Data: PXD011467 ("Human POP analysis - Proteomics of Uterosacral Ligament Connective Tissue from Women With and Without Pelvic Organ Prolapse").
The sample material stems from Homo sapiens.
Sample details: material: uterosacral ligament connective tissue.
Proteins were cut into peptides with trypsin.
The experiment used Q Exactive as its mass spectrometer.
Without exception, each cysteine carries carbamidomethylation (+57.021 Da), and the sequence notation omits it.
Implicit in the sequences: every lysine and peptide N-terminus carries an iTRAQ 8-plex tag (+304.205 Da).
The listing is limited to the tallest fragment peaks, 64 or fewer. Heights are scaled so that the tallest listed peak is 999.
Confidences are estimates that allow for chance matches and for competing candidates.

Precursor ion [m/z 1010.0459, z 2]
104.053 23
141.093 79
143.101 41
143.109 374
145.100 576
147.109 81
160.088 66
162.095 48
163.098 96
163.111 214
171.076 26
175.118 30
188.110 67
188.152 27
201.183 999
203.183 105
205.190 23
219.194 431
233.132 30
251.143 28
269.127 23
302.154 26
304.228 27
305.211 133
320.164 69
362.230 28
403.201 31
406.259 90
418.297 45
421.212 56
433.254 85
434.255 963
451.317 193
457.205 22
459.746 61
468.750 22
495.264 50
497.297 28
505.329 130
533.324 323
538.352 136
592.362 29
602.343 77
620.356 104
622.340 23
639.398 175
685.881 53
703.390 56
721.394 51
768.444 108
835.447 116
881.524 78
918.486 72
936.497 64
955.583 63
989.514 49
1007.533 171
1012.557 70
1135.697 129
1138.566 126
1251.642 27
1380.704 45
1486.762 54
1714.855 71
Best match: EVSTNTAMIQ[Deamidated]TSK
Posterior probability: 99%
Other candidates: none close
PTMs: deamidation on Q10
Chemical formula: C71[13C]14H147N21[15N]2O30S
Theoretical neutral mass: 2018.0815 Da
Error: -2.1 ppm
From protein: Keratin, type I cytoskeletal 13 (KRT13, P13646)
Position in protein: 306-318
Order not fixed by the main ion series: none
Peak annotations: [(104.053, "imm(M)"), (305.211, "whole tag"), (406.259, "a1"), (434.255, "b1"), (451.317, "y1"), (505.329, "a2"), (533.324, "b2"), (538.352, "y2"), (592.362, "a3"), (602.343, "b3-H2O"), (620.356, "b3"), (639.398, "y3"), (703.390, "b4-H2O"), (721.394, "b4"), (768.444, "y4"), (835.447, "b5"), (881.524, "y5"), (918.486, "b6-H2O"), (936.497, "b6"), (989.514, "b7-H2O"), (1007.533, "b7"), (1012.557, "y6"), (1138.566, "b8"), (1251.642, "b9"), (1380.704, "b10"), (1486.762, "y11")]